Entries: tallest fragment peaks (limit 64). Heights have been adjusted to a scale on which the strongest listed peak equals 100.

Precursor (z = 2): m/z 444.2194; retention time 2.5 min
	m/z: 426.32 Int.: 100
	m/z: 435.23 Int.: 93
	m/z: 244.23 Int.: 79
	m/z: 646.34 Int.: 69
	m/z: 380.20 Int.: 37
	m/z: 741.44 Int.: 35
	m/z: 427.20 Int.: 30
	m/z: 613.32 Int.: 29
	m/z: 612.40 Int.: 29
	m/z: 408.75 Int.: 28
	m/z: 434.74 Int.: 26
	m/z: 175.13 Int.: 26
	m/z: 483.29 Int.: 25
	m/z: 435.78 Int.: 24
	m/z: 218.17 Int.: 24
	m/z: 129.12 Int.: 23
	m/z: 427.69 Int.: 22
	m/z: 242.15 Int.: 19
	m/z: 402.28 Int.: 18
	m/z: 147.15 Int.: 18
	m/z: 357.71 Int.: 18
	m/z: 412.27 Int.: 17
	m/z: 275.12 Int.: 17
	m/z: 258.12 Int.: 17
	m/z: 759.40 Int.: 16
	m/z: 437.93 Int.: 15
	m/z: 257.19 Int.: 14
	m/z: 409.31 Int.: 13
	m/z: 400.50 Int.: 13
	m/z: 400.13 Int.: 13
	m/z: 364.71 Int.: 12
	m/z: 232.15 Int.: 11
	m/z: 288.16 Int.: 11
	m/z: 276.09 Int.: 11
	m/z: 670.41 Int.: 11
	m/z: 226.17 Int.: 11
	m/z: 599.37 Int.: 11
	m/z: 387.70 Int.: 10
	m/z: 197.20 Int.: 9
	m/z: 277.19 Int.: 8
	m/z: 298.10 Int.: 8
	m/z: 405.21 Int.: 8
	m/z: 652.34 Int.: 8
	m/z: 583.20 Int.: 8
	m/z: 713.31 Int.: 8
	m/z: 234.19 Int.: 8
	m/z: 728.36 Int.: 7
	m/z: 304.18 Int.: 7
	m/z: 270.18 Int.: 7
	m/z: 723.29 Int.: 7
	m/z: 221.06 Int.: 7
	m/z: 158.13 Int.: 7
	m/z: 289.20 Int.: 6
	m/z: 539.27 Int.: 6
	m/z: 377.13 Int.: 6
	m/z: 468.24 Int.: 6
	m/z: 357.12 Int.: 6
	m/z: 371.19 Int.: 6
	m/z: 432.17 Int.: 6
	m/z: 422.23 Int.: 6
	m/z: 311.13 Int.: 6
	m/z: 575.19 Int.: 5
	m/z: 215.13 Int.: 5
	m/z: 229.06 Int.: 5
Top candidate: AGFEAHQK
Reliability: 99%
Elemental formula: C39H58N12O12
Precursor error: -6.2 ppm
Explained intensity: 37%
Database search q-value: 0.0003
Source protein: ABM domain-containing protein (AB1Y20_019493, A0AB34JW10)
Residues the ladder does not order: none
Peaks accounted for:
	m/z: 426.32 Int.: 100 none
	m/z: 435.23 Int.: 93 parent-H2O(2+)
	m/z: 244.23 Int.: 79 none
	m/z: 646.34 Int.: 69 none
	m/z: 380.20 Int.: 37 y6(2+)
	m/z: 741.44 Int.: 35 b7
	m/z: 427.20 Int.: 30 none
	m/z: 613.32 Int.: 29 b6
	m/z: 612.40 Int.: 29 y5
	m/z: 408.75 Int.: 28 y7(2+)
	m/z: 434.74 Int.: 26 none
	m/z: 175.13 Int.: 26 none
	m/z: 483.29 Int.: 25 y4
	m/z: 435.78 Int.: 24 none
	m/z: 218.17 Int.: 24 none
	m/z: 129.12 Int.: 23 b2
	m/z: 427.69 Int.: 22 none
	m/z: 242.15 Int.: 19 y4(2+)
	m/z: 402.28 Int.: 18 none
	m/z: 147.15 Int.: 18 y1
	m/z: 357.71 Int.: 18 none
	m/z: 412.27 Int.: 17 y3
	m/z: 275.12 Int.: 17 y2
	m/z: 258.12 Int.: 17 b3-H2O
	m/z: 759.40 Int.: 16 y6
	m/z: 437.93 Int.: 15 none
	m/z: 257.19 Int.: 14 y2-H2O
	m/z: 409.31 Int.: 13 none
	m/z: 400.50 Int.: 13 none
	m/z: 400.13 Int.: 13 none
	m/z: 364.71 Int.: 12 none
	m/z: 232.15 Int.: 11 none
	m/z: 288.16 Int.: 11 none
	m/z: 276.09 Int.: 11 none
	m/z: 670.41 Int.: 11 none
	m/z: 226.17 Int.: 11 none
	m/z: 599.37 Int.: 11 none
	m/z: 387.70 Int.: 10 none
	m/z: 197.20 Int.: 9 none
	m/z: 277.19 Int.: 8 none
	m/z: 298.10 Int.: 8 none
	m/z: 405.21 Int.: 8 b4
	m/z: 652.34 Int.: 8 none
	m/z: 583.20 Int.: 8 none
	m/z: 713.31 Int.: 8 none
	m/z: 234.19 Int.: 8 none
	m/z: 728.36 Int.: 7 none
	m/z: 304.18 Int.: 7 none
	m/z: 270.18 Int.: 7 none
	m/z: 723.29 Int.: 7 b7-H2O
	m/z: 221.06 Int.: 7 none
	m/z: 158.13 Int.: 7 none
	m/z: 289.20 Int.: 6 none
	m/z: 539.27 Int.: 6 none
	m/z: 377.13 Int.: 6 none
	m/z: 468.24 Int.: 6 none
	m/z: 357.12 Int.: 6 none
	m/z: 371.19 Int.: 6 none
	m/z: 432.17 Int.: 6 none
	m/z: 422.23 Int.: 6 none
	m/z: 311.13 Int.: 6 none
	m/z: 575.19 Int.: 5 none
	m/z: 215.13 Int.: 5 none
	m/z: 229.06 Int.: 5 none

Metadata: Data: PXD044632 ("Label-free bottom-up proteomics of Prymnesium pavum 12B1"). The sample analysed here came from Prymnesium parvum. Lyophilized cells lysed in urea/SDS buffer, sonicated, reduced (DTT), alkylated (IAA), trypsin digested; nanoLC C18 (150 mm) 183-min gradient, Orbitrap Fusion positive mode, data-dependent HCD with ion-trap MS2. Recorded for this sample: strain: 12B1; material: lyophilized cell pellet; extract: tryptic peptides (urea/SDS lysate). enzyme=trypsin. Run on Orbitrap Fusion, fragmented with CID. Fragment tolerance: 0.5 m/z.